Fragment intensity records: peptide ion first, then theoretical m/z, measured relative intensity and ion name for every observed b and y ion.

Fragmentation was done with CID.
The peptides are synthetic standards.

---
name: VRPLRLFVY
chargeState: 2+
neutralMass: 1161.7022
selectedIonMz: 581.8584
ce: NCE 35
mz: [182.081,256.177,281.150,311.711,349.205,353.230,368.253,428.218,441.787,454.274,466.314,491.321,532.324,541.302,622.415,697.403,735.499,810.487,882.567,907.540,981.636]
intensity: [0.05,0.21,0.04,0.09,0.01,0.01,0.02,0.07,0.15,0.04,0.02,0.27,0.05,0.01,0.02,0.02,0.01,0.01,0.01,1.00,0.01]
ann: ["y1","b2","y2","b5(2+)","y5(2+)","b3","b6(2+)","y3","b7(2+)","y7(2+)","b4","b8(2+)","y8(2+)","y4","b5","y5","b6","y6","b7","y7","b8"]

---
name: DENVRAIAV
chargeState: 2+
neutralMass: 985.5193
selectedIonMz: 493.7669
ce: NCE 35
mz: [189.123,245.077,265.176,302.207,307.648,343.167,359.120,371.732,373.245,399.709,435.227,458.188,529.346,614.289,628.414,685.326,742.457,798.410,869.448,871.500]
intensity: [0.38,0.07,0.01,0.02,0.01,0.02,0.03,0.01,0.03,0.12,0.97,0.08,0.16,0.07,0.04,0.10,0.14,1.00,0.37,0.01]
ann: ["y2","b2","y5(2+)","y3","b5(2+)","b6(2+)","b3","y7(2+)","y4","b7(2+)","b8(2+)","b4","y5","b5","y6","b6","y7","b7","b8","y8"]

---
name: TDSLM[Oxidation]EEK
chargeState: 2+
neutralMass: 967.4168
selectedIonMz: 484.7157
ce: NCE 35
mz: [147.113,217.082,276.155,304.114,333.162,376.678,405.198,417.198,552.233,564.233,665.317,693.276,752.349,822.319,867.376]
intensity: [0.02,0.32,0.10,0.04,0.01,0.05,0.09,0.04,0.18,0.03,0.12,0.05,1.00,0.08,0.05]
ann: ["y1","b2","y2","b3","y5(2+)","y6(2+)","y3","b4","y4","b5","y5","b6","y6","b7","y7"]

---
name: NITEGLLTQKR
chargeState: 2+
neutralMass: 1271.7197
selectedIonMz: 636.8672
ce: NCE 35
mz: [228.134,303.214,323.206,329.182,379.748,408.259,431.272,458.225,472.780,515.246,523.304,532.320,579.846,628.330,645.404,741.414,758.488,815.510,842.462,944.552,970.520,1045.600,1098.615,1158.684]
intensity: [0.12,0.05,0.01,0.05,0.01,0.11,0.09,0.02,0.06,0.06,1.00,0.35,0.10,0.63,0.32,0.06,0.13,0.61,0.03,0.29,0.02,0.70,0.02,0.01]
ann: ["b2","y2","y5(2+)","b3","y6(2+)","y7(2+)","y3","b4","y8(2+)","b5","y9(2+)","y4","y10(2+)","b6","y5","b7","y6","y7","b8","y8","b9","y9","b10","y10"]

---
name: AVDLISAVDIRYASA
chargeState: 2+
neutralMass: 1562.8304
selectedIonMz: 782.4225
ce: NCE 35
mz: [248.124,286.140,398.203,399.224,411.187,483.256,512.308,567.289,577.332,583.314,599.340,658.864,670.377,680.373,694.383,697.370,737.899,746.904,769.445,795.400,884.472,894.468,965.505,997.556,1052.537,1153.658,1165.621,1278.705,1316.721,1387.758,1393.732,1474.790]
intensity: [0.01,0.04,0.01,0.06,0.07,0.01,0.13,0.36,0.24,0.01,0.06,0.41,0.13,0.19,1.00,0.01,0.82,0.02,0.14,0.30,0.10,0.25,0.11,0.21,0.37,0.35,0.05,0.01,0.08,0.17,0.01,0.01]
ann: ["y3","b3","y7(2+)","b4","y4","y9(2+)","b5","y5","b11(2+)","y11(2+)","b6","b12(2+)","b7","y6","b13(2+)","y13(2+)","b14(2+)","y14(2+)","b8","y7","b9","y8","y9","b10","y10","b11","y11","y12","b12","b13","y13","b14"]

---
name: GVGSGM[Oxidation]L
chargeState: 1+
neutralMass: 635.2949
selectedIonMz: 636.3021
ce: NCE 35
mz: [214.119,279.137,301.151,336.159,358.172,423.191,480.212,505.208,579.281]
intensity: [0.01,0.15,0.01,0.19,0.03,0.27,1.00,0.33,0.03]
ann: ["b3","y2","b4","y3","b5","y4","y5","b6","y6"]

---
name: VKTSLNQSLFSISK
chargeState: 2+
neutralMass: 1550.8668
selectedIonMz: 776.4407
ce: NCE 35
mz: [228.171,234.145,329.218,347.229,386.222,391.226,416.250,429.738,434.261,455.256,486.280,512.277,529.334,568.819,581.329,603.330,612.335,643.377,662.859,694.413,703.388,726.906,771.436,781.445,858.468,909.504,971.552,1023.547,1118.620,1136.631,1205.652,1223.663,1318.737,1324.711,1405.769,1452.806]
intensity: [0.09,0.08,0.08,0.05,0.01,0.01,0.05,0.01,0.23,0.01,0.01,0.03,0.11,0.01,0.23,0.01,0.01,0.07,0.05,0.13,0.03,0.41,0.01,0.08,0.05,0.18,0.12,0.64,0.20,0.17,0.09,0.41,0.21,1.00,0.07,0.01]
ann: ["b2","y2","b3","y3","b7(2+)","y7(2+)","b4","b8(2+)","y4","y8(2+)","b9(2+)","y9(2+)","b5","y10(2+)","y5","b11(2+)","y11(2+)","b6","y12(2+)","y6","b13(2+)","y13(2+)","b7","y7","b8","y8","b9","y9","b10","y10","b11","y11","b12","y12","b13","y13"]

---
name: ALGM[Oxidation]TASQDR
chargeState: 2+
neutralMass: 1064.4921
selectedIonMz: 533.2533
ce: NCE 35
mz: [175.119,185.128,242.150,290.146,339.164,389.185,412.682,418.204,490.233,497.735,505.237,561.270,576.274,648.302,677.321,776.361,824.357,881.378,891.388,994.462]
intensity: [0.69,0.09,0.10,0.09,0.25,0.61,0.05,0.54,0.30,0.79,0.19,0.44,0.10,0.08,0.89,0.07,0.02,0.02,1.00,0.04]
ann: ["y1","b2","b3","y2","y6(2+)","b4","y7(2+)","y3","b5","y9(2+)","y4","b6","y5","b7","y6","b8","y7","y8","b9","y9"]

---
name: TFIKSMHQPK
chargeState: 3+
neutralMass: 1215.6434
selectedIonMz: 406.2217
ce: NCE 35
mz: [147.113,244.166,245.655,249.123,255.145,289.171,320.665,362.207,364.181,372.224,428.229,484.771,487.250,509.283,558.305,577.334,640.324,708.375,727.356,845.434,855.451]
intensity: [0.04,0.04,0.02,0.10,0.01,0.01,0.04,0.07,0.05,0.03,0.12,1.00,0.07,0.05,0.21,0.01,0.39,0.01,0.07,0.01,0.01]
ann: ["y1","y2","b4(2+)","b2","y4(2+)","b5(2+)","y5(2+)","b3","y6(2+)","y3","y7(2+)","y8(2+)","b8(2+)","y4","y9(2+)","b5","y5","b6","y6","b7","y7"]

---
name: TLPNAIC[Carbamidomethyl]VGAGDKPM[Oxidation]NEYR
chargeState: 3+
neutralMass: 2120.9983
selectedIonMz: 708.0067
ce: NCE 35
mz: [215.139,312.192,338.182,413.182,426.235,477.229,497.272,563.253,581.268,598.772,610.356,627.283,649.332,676.817,697.858,756.832,770.387,771.376,813.374,825.356,828.398,848.893,869.455,892.919,905.914,926.476,953.451,954.441,997.514,1010.983,1054.535,1068.478,1169.562,1196.536,1297.657]
intensity: [0.02,0.01,0.01,0.01,0.01,0.01,0.01,0.01,0.01,0.01,0.01,0.02,0.01,0.01,0.01,0.04,0.01,0.01,0.05,0.01,0.01,0.01,0.01,0.01,0.03,0.01,0.01,1.00,0.01,0.01,0.01,0.01,0.01,0.01,0.01]
ann: ["b2","b3","y2","y6(2+)","b4","y7(2+)","b5","y9(2+)","y4","y10(2+)","b6","y11(2+)","b13(2+)","y12(2+)","b14(2+)","y13(2+)","b7","b15(2+)","y14(2+)","y6","b16(2+)","y15(2+)","b8","b17(2+)","y16(2+)","b9","y7","y17(2+)","b10","y18(2+)","b11","y8","b12","y10","b13"]

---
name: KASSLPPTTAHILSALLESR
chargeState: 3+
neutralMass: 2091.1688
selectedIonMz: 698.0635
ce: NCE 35
mz: [200.139,244.147,262.151,287.171,292.674,309.184,341.200,374.203,388.219,391.194,442.248,444.761,487.287,501.303,504.278,546.296,569.833,584.340,602.838,605.351,617.362,655.875,659.380,681.393,688.399,702.896,706.399,738.414,754.925,775.431,782.441,794.956,803.452,851.499,859.994,883.488,888.515,903.510,916.020,947.026,954.525,959.536,982.544,1001.599,1091.584,1138.658,1204.668,1209.695,1310.743,1411.790,1508.843,1605.896,1718.980]
intensity: [0.01,0.01,0.09,0.01,0.01,0.01,0.02,0.01,0.01,0.05,0.01,0.01,0.13,0.01,0.09,0.46,0.09,0.02,0.23,0.04,0.10,0.03,0.24,0.03,0.16,0.01,0.01,0.08,0.02,0.29,0.03,0.09,1.00,0.09,0.07,0.03,0.50,0.06,0.21,0.29,0.14,0.03,0.33,0.17,0.02,0.04,0.01,0.01,0.01,0.01,0.01,0.01,0.01]
ann: ["b2","b5(2+)","y2","b3","b6(2+)","y5(2+)","b7(2+)","b4","y7(2+)","y3","b9(2+)","y8(2+)","b5","y9(2+)","y4","b11(2+)","y10(2+)","b6","b12(2+)","y11(2+)","y5","y12(2+)","b13(2+)","b7","y6","b14(2+)","y13(2+)","b15(2+)","y14(2+)","y7","b8","b16(2+)","y15(2+)","b17(2+)","y16(2+)","b9","y8","y17(2+)","b18(2+)","y18(2+)","b10","b19(2+)","y19(2+)","y9","b11","y10","b12","y11","y12","y13","y14","y15","y16"]